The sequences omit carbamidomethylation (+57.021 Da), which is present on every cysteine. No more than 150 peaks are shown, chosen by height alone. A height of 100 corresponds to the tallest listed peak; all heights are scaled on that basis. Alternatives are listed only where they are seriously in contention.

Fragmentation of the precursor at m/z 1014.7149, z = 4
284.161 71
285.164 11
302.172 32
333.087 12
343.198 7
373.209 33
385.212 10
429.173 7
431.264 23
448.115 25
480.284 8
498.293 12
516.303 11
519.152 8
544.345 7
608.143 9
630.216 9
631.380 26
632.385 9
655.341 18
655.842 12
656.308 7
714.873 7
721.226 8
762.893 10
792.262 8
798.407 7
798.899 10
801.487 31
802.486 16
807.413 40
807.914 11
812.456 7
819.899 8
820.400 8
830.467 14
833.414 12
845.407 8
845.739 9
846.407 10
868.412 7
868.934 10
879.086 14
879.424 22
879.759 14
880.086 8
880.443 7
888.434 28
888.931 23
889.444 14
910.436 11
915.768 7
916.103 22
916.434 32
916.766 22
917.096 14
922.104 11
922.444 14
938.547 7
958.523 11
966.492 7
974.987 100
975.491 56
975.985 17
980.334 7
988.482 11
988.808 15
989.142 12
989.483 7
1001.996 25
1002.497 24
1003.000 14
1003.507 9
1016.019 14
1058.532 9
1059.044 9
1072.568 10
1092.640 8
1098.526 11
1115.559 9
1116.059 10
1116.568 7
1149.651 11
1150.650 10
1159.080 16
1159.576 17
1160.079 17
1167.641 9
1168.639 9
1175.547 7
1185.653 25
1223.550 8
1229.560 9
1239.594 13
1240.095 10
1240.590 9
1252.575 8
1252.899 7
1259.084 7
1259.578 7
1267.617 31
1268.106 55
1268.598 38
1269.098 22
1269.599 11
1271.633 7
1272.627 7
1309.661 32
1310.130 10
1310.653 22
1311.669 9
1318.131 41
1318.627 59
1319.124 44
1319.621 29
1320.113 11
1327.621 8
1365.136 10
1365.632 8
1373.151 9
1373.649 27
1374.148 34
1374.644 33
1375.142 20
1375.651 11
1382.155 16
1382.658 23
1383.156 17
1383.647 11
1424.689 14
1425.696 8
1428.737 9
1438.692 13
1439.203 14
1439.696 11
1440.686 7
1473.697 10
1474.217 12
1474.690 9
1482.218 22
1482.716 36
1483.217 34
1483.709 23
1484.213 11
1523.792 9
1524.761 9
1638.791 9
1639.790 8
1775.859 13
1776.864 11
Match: STLACGDDCISIQTGCSNINIHDVDCGPGHGISIGGLGK
Confidence: confident, 99%
Calculated monoisotopic mass: 4054.8241 Da | Error: +1.6 ppm | Backbone bonds with an ion: 25 of 38 | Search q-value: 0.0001 | Observed mass: 4054.830 Da | Residues whose order the peaks leave open: S1-L3, C5-C9, G15-C16, N20-I21, G31-I32, G35-K39
Annotated peaks:
284.16 → b3-H2O
1318.63 → y26 2+ 13C
1319.12 → y26 2+ 13C2
1318.13 → y26 2+
1482.72 → y29 2+ 13C
1374.15 → y27-NH3 2+ 13C
1483.22 → y29 2+ 13C2
1374.64 → y27-NH3 2+ 13C2
373.21 → b4
302.17 → b3
1309.66 → y14
1267.62 → y25 2+
801.49 → y9
1319.62 → y26 2+ 13C3
888.43 → y18 2+
1373.65 → y27-NH3 2+
631.38 → y7
1002.00 → y20 2+
448.12 → int. CGDD
1002.50 → y20 2+ 13C
1483.71 → y29 2+ 13C3
431.26 → y5
888.93 → y18 2+ 13C
1382.66 → y27 2+ 13C
1482.22 → y29 2+
1310.65 → y14 13C
879.42 → y26 3+ 13C
1375.14 → y27-NH3 2+ 13C3
655.34 → y14 2+
1160.08 → y23 2+ 13C2
1383.16 → y27 2+ 13C2
1159.58 → y23 2+ 13C
1159.08 → y23 2+
802.49 → y9 13C
1382.16 → y27 2+
988.81 → y29 3+ 13C
879.09 → y26 3+
1003.00 → y20 2+ 13C2
1439.20 → y28 2+ 13C
879.76 → y26 3+ 13C2
1424.69 → y15
1775.86 → y18
1438.69 → y28 2+
989.14 → y29 3+ 13C2
498.29 → y11 2+
333.09 → int. CGD
655.84 → y14 2+ 13C
1149.65 → y13
1776.86 → y18 13C
1439.70 → y28 2+ 13C2
1383.65 → y27 2+ 13C3
988.48 → y29 3+
285.16 → b3-H2O 13C
1150.65 → y13 13C
1473.70 → y29-NH3 2+
1116.06 → y22 2+ 13C
632.39 → y7 13C
845.74 → y25 3+ 13C
1523.79 → y16
1058.53 → y21 2+
1115.56 → y22 2+
1638.79 → y17
1373.15 → y27-H2O 2+
1003.51 → y20 2+ 13C3
880.09 → y26 3+ 13C3
819.90 → y17 2+
820.40 → y17 2+ 13C
845.41 → y25 3+
1639.79 → y17 13C
1425.70 → y15 13C
1092.64 → y12
989.48 → y29 3+ 13C3
1259.08 → y25-NH3 2+
1259.58 → y25-NH3 2+ 13C
343.20 → int. IQT
980.33 → b9
938.55 → y10
544.35 → y6
1116.57 → y22 2+ 13C2

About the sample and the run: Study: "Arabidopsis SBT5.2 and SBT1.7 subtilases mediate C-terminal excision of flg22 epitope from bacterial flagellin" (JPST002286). The proteins were cleaved with trypsin. Instrument and fragmentation method: Q Exactive, HCD.